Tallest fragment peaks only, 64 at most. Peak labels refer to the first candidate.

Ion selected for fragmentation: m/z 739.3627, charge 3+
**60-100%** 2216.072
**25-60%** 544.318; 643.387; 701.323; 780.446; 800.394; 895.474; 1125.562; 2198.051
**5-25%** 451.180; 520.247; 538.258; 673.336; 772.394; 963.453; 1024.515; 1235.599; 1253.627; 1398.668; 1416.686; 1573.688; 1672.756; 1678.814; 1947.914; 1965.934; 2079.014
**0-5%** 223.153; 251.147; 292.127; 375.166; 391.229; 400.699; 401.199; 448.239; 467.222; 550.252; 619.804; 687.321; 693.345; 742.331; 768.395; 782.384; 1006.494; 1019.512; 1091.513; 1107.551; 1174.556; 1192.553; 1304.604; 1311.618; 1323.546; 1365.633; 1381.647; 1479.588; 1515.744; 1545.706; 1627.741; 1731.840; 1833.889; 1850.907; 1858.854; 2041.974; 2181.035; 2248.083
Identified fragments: a2 = 223.153, b2 = 251.147, internal YQ = 292.127, b7++ = 400.699, internal IDTA = 401.199, y8++ = 448.239, internal DTAY = 451.180, b4 = 467.222, b5-H2O = 520.247, b5 = 538.258, y5 = 544.318, y6 = 643.387, b6 = 701.323, a7 = 772.394, y7 = 780.446, b7-H2O = 782.384, b7 = 800.394, y8 = 895.474, b8 = 963.453, y9-H2O = 1006.494, y9 = 1024.515, b9 = 1091.513, y10-H2O = 1107.551, y10 = 1125.562, b10-H2O = 1174.556, b10 = 1192.553, y11-H2O = 1235.599, y11 = 1253.627, y12-H2O = 1398.668, y12 = 1416.686, y13 = 1515.744, b13 = 1573.688, b14 = 1672.756, y14 = 1678.814, y15-H2O = 1731.840, y16-NH3 = 1833.889, y16 = 1850.907, y17-H2O = 1947.914, y17 = 1965.934, b18 = 2041.974, y18 = 2079.014, prec = 2216.072
Top hit: HIDTAYVYQTEN[Deamidated]HVGQAIR
Conf.: almost certain
PTMs: deamidation on N12 | Explained intensity: 86% | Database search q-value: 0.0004 | Protein's organism: Mus musculus | Order not shown by the fragments: G15-I18

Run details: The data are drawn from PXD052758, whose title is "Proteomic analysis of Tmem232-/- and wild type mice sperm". Organism of origin: Mus musculus. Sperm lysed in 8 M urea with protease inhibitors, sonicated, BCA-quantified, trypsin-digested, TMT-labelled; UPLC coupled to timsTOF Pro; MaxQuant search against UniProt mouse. Recorded for this sample: material: sperm from caudal epididymis; time: 8 weeks old; multiplexed genotypes: Tmem232 knockout and wild type. The protease used was trypsin. The instrument used was timsTOF Pro. Fragments with a clear isotope pattern were recalculated as singly charged ions.